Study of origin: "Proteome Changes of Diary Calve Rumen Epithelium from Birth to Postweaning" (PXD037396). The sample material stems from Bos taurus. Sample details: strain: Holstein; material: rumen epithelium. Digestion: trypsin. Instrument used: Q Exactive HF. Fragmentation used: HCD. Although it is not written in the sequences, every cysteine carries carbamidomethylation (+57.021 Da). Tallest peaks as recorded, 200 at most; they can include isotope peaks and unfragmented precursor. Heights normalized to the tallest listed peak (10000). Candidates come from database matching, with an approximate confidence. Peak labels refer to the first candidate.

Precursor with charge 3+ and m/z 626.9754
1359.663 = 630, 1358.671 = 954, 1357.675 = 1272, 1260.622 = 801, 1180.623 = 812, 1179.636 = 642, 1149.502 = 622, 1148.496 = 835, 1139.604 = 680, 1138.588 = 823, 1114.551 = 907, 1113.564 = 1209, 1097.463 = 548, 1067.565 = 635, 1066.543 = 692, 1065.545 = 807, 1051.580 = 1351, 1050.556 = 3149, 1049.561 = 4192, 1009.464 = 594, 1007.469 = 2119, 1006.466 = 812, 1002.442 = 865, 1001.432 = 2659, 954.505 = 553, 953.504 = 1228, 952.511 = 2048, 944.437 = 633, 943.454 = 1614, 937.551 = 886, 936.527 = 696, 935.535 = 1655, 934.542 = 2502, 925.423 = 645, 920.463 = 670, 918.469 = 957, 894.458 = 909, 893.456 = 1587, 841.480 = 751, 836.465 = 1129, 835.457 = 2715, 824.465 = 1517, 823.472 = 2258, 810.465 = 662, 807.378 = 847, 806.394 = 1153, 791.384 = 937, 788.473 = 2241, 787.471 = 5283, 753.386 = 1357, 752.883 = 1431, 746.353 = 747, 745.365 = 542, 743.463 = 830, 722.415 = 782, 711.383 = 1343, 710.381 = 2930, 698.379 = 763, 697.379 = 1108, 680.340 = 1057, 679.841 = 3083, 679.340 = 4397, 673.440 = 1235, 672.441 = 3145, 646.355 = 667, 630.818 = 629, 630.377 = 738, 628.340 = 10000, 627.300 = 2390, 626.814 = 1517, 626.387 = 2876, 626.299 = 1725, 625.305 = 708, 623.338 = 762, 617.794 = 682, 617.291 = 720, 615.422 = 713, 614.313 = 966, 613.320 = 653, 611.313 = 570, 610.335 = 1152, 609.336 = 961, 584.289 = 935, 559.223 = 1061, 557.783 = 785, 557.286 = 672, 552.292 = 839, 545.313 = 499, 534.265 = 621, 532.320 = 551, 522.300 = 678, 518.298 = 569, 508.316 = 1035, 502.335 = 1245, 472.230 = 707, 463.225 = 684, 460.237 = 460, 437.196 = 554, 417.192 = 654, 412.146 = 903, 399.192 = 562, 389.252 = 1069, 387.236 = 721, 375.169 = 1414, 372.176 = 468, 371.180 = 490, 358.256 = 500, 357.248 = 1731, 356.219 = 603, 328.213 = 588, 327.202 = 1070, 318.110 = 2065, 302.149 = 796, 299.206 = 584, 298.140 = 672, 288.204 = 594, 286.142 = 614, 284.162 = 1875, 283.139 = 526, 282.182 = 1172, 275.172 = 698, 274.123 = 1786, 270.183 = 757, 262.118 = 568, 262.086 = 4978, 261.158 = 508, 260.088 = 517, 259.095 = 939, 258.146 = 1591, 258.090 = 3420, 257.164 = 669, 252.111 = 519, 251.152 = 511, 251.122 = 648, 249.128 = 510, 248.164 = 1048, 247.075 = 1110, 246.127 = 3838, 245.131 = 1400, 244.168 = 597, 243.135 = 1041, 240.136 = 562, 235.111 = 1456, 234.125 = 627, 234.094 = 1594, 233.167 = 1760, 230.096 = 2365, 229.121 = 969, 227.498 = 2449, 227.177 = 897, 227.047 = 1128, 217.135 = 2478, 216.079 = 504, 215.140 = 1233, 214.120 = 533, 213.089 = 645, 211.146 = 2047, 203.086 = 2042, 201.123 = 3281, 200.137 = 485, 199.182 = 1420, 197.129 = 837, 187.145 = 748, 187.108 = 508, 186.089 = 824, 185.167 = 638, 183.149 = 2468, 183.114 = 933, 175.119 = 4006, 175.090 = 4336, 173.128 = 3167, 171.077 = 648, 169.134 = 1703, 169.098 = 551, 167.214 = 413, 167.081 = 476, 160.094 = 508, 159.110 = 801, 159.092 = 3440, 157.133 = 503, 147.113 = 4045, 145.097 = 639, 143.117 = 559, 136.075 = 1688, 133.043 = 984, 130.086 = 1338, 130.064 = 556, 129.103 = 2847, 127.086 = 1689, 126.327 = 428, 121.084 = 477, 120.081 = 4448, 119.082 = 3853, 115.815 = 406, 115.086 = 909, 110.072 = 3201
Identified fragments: Imm-H 110.072, Imm-F 120.081, Imm-F isotope 121.084, y1-18 129.103, y1-17 130.086, Imm-C(cam) 133.043, y1 147.113, a2 234.094, b2 262.086, int(PFG) 302.149, y3 357.248, b3 375.169, y8-18^2+ 463.225, y8^2+ 472.230, y5 545.313, int(PFGLH) 552.292, y10^2+ 557.286, y10^2+ isotope 557.783, b10^2+ 617.291, b10^2+ isotope 617.794, y11^2+ 630.818, y6 646.355, y12^2+ 679.340, y12^2+ isotope 679.841, y12^2+ 2nd isotope 680.340, y13^2+ 752.883, y13^2+ isotope 753.386, y7 806.394, b8-18 918.469, y8-18 925.423, y8 943.454, y10 1113.564, y11 1260.622, y12 1357.675, y12 isotope 1358.671, y12 2nd isotope 1359.663
Top candidate: TCLFPFGLHCTGMPIK
Confidence: 99%
Modified residues: only the fixed ones; Mass error: +2.8 ppm; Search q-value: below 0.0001; Source protein: Leucine--tRNA ligase, cytoplasmic (LARS1, A0A3S5ZPT9); Order not fixed by the main ion series: T1-C2, G7-L8, G12-M13, P14-I15
Likely co-fragmented peptide: LSVELTSSLFR, charge 2, m/z 626.35; its peaks: y1 175.119, b2 201.123, y5 609.336, y6 710.381, y7 823.472, y8 952.511, y9 1051.580